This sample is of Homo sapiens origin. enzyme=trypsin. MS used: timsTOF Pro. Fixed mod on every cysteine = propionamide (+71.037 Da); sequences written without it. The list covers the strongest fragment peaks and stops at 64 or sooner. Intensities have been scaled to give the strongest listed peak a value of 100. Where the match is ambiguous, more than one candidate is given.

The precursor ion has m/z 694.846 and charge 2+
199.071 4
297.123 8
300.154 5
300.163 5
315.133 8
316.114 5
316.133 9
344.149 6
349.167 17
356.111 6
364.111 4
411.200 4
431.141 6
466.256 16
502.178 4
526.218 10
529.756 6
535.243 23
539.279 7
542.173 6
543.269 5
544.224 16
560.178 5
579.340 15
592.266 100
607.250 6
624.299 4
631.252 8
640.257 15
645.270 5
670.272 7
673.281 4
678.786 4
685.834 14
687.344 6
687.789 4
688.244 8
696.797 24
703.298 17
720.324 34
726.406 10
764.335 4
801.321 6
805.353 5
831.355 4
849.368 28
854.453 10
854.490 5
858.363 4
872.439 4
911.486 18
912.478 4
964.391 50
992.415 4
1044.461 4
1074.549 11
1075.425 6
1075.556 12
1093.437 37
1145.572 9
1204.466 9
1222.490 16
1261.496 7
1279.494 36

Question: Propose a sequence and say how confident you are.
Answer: ENAYGQFIGPHR
Probability correct: 0.99

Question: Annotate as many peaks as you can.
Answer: 466.256 y4, 579.340 y5, 726.406 y6, 854.453 y7, 911.486 y8, 1074.549 y9, 1145.572 y10, 315.133 b3, 297.123 b3-18, 645.270 b6-18, 685.834 p-18^2, 1075.556 y9 isotope

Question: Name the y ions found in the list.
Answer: y4, y5, y6, y7, y8, y9 and y10.

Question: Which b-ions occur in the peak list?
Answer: b3.

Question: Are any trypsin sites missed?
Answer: Missed sites: 0.